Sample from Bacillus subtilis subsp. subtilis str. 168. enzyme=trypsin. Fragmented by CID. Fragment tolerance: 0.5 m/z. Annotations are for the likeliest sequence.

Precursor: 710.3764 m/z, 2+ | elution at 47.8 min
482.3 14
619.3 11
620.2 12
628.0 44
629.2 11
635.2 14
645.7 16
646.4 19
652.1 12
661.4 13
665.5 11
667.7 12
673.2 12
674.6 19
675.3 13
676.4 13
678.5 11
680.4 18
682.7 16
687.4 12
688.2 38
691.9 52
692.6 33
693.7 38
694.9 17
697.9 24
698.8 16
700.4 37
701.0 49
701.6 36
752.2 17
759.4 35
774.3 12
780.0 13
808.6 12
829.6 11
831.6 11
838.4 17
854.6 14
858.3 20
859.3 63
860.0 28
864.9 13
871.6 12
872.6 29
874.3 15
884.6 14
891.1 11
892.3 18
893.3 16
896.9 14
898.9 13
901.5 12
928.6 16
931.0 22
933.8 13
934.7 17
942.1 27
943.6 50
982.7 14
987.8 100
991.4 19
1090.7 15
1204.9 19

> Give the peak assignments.
y6: 646.4
b6: 661.4
p-H2O^2+: 701.0
y7: 759.4
y8-H2O: 854.6
b8-H2O: 871.6
y8: 872.6
y9: 943.6
y10: 1090.7
y11: 1204.9

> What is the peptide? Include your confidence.
NTNFAIIDAVVDK
Assignment confidence: 99%

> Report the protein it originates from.
ABC transporter guanosine-binding protein NupN (nupN, O05252), residues 125 to 137.

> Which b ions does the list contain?
b6.

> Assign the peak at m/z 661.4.
Peak m/z 661.4 -> b6: the first 6 residues (NTNFAI), charge 1+.

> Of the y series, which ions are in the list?
y6, y7, y8, y9, y10 and y11.